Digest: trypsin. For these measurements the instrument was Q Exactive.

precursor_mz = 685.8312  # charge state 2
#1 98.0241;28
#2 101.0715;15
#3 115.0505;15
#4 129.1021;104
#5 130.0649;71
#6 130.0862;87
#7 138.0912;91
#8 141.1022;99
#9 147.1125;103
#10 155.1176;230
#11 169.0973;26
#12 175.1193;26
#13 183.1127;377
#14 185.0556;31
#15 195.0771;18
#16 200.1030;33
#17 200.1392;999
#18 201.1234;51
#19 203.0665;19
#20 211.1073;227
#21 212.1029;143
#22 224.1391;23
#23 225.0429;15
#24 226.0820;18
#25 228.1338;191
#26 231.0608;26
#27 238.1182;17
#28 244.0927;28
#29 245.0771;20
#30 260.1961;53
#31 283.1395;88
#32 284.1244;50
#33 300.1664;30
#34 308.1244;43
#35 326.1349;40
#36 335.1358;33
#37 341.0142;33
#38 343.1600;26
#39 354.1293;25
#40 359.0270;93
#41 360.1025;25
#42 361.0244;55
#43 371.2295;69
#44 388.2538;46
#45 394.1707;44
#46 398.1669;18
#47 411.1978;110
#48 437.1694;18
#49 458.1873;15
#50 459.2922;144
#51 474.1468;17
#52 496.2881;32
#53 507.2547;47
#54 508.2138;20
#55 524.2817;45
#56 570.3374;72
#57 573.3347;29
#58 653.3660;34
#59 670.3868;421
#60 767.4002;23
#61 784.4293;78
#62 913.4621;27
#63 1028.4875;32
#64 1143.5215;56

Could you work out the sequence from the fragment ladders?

The precursor, m/z 685.8312 with charge state 2+, has neutral mass 1369.648 Da.

The y series goes from the C-terminus, and its starting value is water plus a proton (19.018):
y1 147.1125: +128.0947 = K
y2 260.1961: +113.0836 = L/I
y3 388.2538: +128.0577 = Q
y4 459.2922: +71.0384 = A
y5 573.3347: +114.0425 = N
y6 670.3868: +97.0521 = P
y7 784.4293: +114.0425 = N
y? 1143.5215: +359.0922 = a gap (residues unknown)
Gap between the last y ion and the whole peptide (MH+): 227.13 = a mass that would fit A + R, or L/I + N, or Q + V

b-ion ladder, read starting at the N-terminus, from a single proton (1.007):
b2 228.1338: +227.1265 = a mass that would fit A + R, or L/I + N, or Q + V
b3 343.1600: +115.0262 = D
b4 458.1873: +115.0273 = D

The complement of y 784.4293 lies 129.05 from b 458.1873: E

From these steps alone: <227.1265>DDENPNAQLK. Each L may be isoleucine.

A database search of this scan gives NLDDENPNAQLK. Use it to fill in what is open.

The gap of 227.1265 is NL, calculated 227.127.
Whole peptide: calculated 1369.647 Da, measured 1369.648.

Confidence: secure, 99%
Labelled peaks:
a2	200.1392
y6	670.3868
b2-17	211.1073
b2	228.1338
y4	459.2922
int. NP	212.1029
int. PNAQ	411.1978
y1-18	129.1021
y1	147.1125
int. PNA	283.1395
y1-17	130.0862
y7	784.4293
y3-17	371.2295
y10	1143.5215
y2	260.1961
y3	388.2538
int. PNAQL	524.2817
b3-17	326.1349
y6-17	653.3660
int. AQ	200.1030
y5	573.3347
int. EN	244.0927
int. DD	231.0608
b3	343.1600
int. DDE	360.1025
y7-17	767.4002
int. DE	245.0771
int. DD-28	203.0665
int. EN-18	226.0820
int. DDEN	474.1468
immonium Q	101.0715
b4	458.1873